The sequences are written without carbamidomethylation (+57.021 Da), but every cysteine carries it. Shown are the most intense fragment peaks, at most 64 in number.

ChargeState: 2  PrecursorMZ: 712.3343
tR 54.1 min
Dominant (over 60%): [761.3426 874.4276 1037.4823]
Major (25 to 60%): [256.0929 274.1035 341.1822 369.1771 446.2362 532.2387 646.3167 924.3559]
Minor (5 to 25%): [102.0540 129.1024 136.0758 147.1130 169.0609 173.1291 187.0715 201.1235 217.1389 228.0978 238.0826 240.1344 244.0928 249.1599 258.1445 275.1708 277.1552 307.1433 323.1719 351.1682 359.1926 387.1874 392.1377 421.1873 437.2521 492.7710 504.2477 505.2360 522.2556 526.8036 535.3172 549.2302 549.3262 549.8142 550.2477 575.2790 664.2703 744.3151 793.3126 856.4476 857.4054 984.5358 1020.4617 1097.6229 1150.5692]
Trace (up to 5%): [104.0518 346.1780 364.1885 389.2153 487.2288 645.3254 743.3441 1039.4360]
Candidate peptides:
#1 ADSLDEFIEEQK [confident]
Matched intensity: 30%; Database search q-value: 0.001; From protein: Centrosome and spindle pole associated protein 1 (Cspp1, B2RX88); Neutral mass: 1422.654 Da; Residues whose order the peaks leave open: A1-D2, D5-E9
Annotation: 102.0540 immonium E | 129.1024 y1-H2O | 147.1130 y1 | 169.0609 b2-H2O | 187.0715 b2 | 256.0929 b3-H2O | 258.1445 y2-NH3 | 274.1035 b3 | 275.1708 y2 | 359.1926 a4 | 369.1771 b4-H2O | 387.1874 b4 | 1020.4617 b9 | 1037.4823 y8 | 1150.5692 y9

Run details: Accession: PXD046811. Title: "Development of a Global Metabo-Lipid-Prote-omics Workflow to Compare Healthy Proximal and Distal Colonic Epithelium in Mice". This sample is of Mus musculus origin. Sample details: genotype: wild type; health: healthy. Proteins were proteolysed with trypsin. Peptides were fragmented with HCD and the spectra were recorded on Q Exactive HF-X.